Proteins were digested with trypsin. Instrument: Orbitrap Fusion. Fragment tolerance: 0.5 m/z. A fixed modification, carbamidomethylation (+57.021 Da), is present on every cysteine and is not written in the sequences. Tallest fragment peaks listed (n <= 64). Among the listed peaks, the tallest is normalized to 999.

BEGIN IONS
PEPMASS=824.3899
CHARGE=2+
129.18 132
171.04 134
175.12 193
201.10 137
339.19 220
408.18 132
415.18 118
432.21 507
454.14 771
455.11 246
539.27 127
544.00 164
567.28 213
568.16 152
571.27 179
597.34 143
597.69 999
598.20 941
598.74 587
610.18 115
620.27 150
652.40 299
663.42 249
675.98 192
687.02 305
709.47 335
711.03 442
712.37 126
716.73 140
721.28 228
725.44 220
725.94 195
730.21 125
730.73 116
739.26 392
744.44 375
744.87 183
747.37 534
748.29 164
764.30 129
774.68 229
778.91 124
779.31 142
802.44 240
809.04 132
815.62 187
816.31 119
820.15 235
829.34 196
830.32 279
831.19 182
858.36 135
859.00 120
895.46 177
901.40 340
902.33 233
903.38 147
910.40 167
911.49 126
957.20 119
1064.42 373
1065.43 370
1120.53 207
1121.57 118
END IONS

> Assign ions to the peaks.
175.12 y(1), 432.21 y(3), 597.69 y(9)(2+), 339.19 b(3), 454.14 b(4), 567.28 b(5), 730.21 b(6), 415.18 y(3)-17, 571.27 y(4)-17, 830.32 y(6)-17, 539.27 a(5), 712.37 b(6)-18 or y(11)(2+), 815.62 precursor-18(2+), 455.11 b(4)+i, 831.19 y(6)-17+i

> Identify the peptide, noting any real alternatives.
[-17.0265]-QINDLYACVRPCR, 0.99

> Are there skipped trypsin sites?
No.

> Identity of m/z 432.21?
m/z 432.21, ion y(3), the last 3 residues (PCR), charge 1+.

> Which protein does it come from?
Isocitrate dehydrogenase [NADP] (Tery_0071, Q11A94), residues 120 to 132.